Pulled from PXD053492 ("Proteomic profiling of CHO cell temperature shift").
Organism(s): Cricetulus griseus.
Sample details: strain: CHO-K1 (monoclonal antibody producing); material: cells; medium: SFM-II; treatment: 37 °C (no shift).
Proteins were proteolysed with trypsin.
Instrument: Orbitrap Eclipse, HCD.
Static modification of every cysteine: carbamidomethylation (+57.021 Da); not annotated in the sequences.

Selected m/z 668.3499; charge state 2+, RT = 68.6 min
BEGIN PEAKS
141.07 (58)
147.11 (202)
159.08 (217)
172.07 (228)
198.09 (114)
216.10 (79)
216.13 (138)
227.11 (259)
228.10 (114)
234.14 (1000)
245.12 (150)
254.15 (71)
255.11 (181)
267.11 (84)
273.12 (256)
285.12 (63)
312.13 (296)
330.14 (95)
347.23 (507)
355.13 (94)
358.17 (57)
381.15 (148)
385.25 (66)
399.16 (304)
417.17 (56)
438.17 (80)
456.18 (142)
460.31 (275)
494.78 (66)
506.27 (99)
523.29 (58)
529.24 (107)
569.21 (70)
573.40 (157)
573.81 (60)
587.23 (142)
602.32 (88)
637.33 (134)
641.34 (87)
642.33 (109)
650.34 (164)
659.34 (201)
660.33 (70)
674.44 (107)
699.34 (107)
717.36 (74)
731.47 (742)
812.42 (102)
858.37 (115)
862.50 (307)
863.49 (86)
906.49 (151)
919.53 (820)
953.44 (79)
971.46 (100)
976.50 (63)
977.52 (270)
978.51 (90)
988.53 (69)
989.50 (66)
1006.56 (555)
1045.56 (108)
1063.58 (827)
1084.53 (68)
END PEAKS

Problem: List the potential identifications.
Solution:
  GGGTGSGMGTLLISK	0.99

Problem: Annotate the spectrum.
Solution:
141.07,int(GT-18)
147.11,y1
159.08,int(GT)
172.07,b3
198.09,int(GGT-18)
216.10,int(GGT)
216.13,y2-18
234.14,y2
245.12,a4
255.11,b4-18
273.12,b4
312.13,b5-18
330.14,b5
347.23,y3
385.25,int(GTLL)
399.16,b6-18
417.17,b6
456.18,b7-18
460.31,y4
494.78,y10-18^2
523.29,y11-18^2
573.40,y5
573.81,y12-18^2
587.23,b8-18
602.32,y13-18^2
659.34,parent-18^2
674.44,y6
731.47,y7
858.37,b11-18
862.50,y8
919.53,y9
971.46,b12-18
1006.56,y10
1045.56,y11-18
1063.58,y11
1084.53,b13-18

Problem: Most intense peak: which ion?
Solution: What appears at m/z 234.14 is y2, namely the last 2 residues (SK), charge 1+.

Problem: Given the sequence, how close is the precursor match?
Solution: -0.9 ppm, based on a calculated m/z of 668.3505.

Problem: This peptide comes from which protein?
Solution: Tubulin beta-5 chain (TUBB5, P69893), residues 140 to 154 (other genes whose proteins hold it: 15).